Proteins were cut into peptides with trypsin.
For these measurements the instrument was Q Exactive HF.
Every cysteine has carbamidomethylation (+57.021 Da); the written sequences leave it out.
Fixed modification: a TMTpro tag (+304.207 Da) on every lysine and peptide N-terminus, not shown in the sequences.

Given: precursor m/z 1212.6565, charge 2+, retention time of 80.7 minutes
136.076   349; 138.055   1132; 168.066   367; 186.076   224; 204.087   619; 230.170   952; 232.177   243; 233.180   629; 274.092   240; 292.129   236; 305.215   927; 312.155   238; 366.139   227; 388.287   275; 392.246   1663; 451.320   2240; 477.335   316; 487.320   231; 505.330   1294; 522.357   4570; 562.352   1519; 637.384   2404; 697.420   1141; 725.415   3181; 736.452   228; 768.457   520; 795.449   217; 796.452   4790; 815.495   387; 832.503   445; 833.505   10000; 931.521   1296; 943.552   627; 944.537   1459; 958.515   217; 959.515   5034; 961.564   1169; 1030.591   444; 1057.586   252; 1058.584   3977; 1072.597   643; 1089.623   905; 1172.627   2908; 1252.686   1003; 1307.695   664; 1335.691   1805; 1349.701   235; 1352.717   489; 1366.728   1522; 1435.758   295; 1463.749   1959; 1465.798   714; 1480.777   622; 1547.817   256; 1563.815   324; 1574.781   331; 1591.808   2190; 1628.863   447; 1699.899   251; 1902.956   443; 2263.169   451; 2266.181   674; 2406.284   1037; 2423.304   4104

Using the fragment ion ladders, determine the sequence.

Neutral precursor mass: 2423.298 Da, from m/z 1212.6565 at charge 2+.

y ions, from the C-terminus, starting at water plus a proton (19.018):
y1 451.320: +432.302 = K(+304.21)
y2 522.357: +71.037 = A
y3 637.384: +115.027 = D
y4 736.452: +99.068 = V
y5 833.505: +97.053 = P
y6 961.564: +128.059 = Q
y7 1089.623: +128.059 = Q
y8 1252.686: +163.063 = Y
y9 1366.728: +114.042 = N
y10 1465.798: +99.070 = V
y11 1628.863: +163.065 = Y
y12 1699.899: +71.036 = A
From the last y ion to the whole peptide (MH+): 724.41 = a gap of unknown composition

b series, N-terminal end first, starting from the mass of a proton (1.007):
b1 392.246: +391.239 = S with the terminal +304.21
b2 505.330: +113.084 = L/I
b3 562.352: +57.022 = G
b4 725.415: +163.063 = Y
b5 796.452: +71.037 = A
b6 959.515: +163.063 = Y
b7 1058.584: +99.069 = V
b8 1172.627: +114.043 = N
b9 1335.691: +163.064 = Y
b10 1463.749: +128.058 = Q
b11 1591.808: +128.059 = Q
b(n) 1902.956: +311.148 = a gap of unknown composition
From the last b ion to the whole peptide (MH+, less water): 503.34 = a gap that may be A + K(+304.21) (this step gives no order)

Peptide: SLGYAYVNYQQPVDAK | calculated mass: 2423.298 Da. These steps cannot tell L from I.

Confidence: 0.99
Assigned peaks: 136.076 imm(Y); 292.129 int(YQ); 305.215 tag ion; 312.155 int(PVD); 392.246 b1; 451.320 y1; 477.335 a2; 487.320 b2-H2O; 505.330 b2; 522.357 y2; 562.352 b3; 637.384 y3; 697.420 a4; 725.415 b4; 736.452 y4; 768.457 a5; 796.452 b5; 815.495 y5-H2O; 833.505 y5; 931.521 a6; 943.552 y6-H2O; 944.537 y6-NH3; 959.515 b6; 961.564 y6; 1030.591 a7; 1058.584 b7; 1072.597 y7-NH3; 1089.623 y7; 1172.627 b8; 1252.686 y8; 1307.695 a9; 1335.691 b9; 1349.701 y9-NH3; 1366.728 y9; 1435.758 a10; 1463.749 b10; 1465.798 y10; 1563.815 a11; 1574.781 b11-NH3; 1591.808 b11; 1628.863 y11; 1699.899 y12; 1902.956 b14